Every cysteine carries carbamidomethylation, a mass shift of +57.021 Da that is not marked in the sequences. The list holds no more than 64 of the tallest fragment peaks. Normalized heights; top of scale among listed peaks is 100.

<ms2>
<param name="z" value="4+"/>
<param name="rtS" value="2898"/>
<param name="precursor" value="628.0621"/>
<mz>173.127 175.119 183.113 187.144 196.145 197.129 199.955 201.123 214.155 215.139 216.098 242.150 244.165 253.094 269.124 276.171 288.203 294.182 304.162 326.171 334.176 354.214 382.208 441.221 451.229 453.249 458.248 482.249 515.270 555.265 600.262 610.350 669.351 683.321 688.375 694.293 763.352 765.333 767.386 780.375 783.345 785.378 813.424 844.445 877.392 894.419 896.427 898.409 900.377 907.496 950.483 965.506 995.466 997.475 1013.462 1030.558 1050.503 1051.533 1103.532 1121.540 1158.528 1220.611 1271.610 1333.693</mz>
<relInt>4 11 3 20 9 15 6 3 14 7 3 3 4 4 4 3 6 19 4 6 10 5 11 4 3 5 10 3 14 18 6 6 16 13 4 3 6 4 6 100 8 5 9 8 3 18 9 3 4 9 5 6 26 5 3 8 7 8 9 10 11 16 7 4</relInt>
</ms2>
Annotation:
ion	m/z
y1 +R	175.119
y2 +E	304.162
y3 +H	441.221
y4 +N	555.265
y5 +Q	683.321
y6 +P	780.375
y7 +N	894.419
y8 +T	995.466
y9 +Y	1158.528
y10 +L	1271.610
b2 +QI	242.150
b20^2	1103.532
y6-NH3	763.352
y7-NH3	877.392
b3-NH3	326.171
b10-H2O	1050.503
b11-H2O	1121.540
b12-H2O	1220.611
b13-H2O	1333.693
a2	214.155
internal IT-CO	187.144
internal IT-H2O	197.129
internal IT	215.139
internal TN	216.098
Proposed sequence: QITLEGMGHTAVLYTNPQNHER, confident, 99%
Chemical formula: C107H169N33O35S | Calculated monoisotopic mass: 2508.2180 Da | Precursor mass error: +0.5 ppm | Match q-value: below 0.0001 | Measured neutral mass: 2508.219 Da

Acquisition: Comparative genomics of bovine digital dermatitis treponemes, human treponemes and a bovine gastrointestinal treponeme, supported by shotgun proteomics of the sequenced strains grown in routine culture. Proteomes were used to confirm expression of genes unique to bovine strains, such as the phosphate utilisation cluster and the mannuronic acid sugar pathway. Sample conditions: organism: Treponema phagedenis; material: cell pellet. Proteins were cut into peptides with trypsin. Data were collected on Q Exactive.